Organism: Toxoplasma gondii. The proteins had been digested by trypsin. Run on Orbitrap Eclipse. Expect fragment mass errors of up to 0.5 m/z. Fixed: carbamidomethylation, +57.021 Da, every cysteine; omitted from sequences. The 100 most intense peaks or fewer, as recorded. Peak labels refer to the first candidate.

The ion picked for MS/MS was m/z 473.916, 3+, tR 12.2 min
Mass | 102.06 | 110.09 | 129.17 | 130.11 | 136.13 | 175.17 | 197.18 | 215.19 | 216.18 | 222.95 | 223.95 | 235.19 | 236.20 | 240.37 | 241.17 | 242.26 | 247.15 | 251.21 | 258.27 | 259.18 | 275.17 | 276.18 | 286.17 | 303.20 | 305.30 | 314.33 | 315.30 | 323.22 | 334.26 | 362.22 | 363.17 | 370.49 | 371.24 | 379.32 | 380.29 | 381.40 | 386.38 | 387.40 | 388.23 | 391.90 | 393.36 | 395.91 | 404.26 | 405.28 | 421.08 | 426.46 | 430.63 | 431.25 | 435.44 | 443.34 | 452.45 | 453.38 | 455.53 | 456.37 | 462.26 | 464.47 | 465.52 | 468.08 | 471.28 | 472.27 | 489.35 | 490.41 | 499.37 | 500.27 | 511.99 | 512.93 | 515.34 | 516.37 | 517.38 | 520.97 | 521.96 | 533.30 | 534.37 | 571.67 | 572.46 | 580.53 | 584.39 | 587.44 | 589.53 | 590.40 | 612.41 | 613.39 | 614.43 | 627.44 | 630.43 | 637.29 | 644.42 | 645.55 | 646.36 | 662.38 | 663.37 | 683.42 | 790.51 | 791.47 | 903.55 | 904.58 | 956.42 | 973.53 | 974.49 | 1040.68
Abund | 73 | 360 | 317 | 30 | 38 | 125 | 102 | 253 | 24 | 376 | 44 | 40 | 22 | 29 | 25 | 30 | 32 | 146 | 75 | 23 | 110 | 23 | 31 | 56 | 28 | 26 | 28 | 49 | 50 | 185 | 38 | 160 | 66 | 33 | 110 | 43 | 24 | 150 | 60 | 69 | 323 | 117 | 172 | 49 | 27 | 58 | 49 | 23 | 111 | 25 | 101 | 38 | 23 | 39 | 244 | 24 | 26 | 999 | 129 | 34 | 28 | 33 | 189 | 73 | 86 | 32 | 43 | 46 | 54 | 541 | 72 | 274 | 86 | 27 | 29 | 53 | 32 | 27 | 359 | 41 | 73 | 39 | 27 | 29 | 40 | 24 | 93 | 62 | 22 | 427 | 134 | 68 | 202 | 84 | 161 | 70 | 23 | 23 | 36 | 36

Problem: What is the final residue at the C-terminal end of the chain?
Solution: Arginine, symbol R.

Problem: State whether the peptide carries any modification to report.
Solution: Negative.

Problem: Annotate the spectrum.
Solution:
175.17 y1
303.20 y2
404.26 y3
533.30 y4
662.38 y5
790.51 y6
395.91 y6^2
903.55 y7
452.45 y7^2
1040.68 y8
520.97 y8^2
589.53 y9^2
393.36 y9^3
380.29 b3
517.38 b4
630.43 b5
286.17 y2-NH3
515.34 y4-H2O
511.99 y8-H2O^2
362.22 b3-H2O
499.37 b4-H2O
612.41 b5-H2O
435.44 b7-H2O^2
215.19 a2
468.08 precursor-H2O^3
110.09 immonium H
363.17 b3-H2O M+1
405.28 y3 M+1
500.27 b4-H2O M+1
534.37 y4 M+1
613.39 b5-H2O M+1
663.37 y5 M+1
791.47 y6 M+1
904.58 y7 M+1

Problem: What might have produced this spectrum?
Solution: EIHHLKEETQR (99%)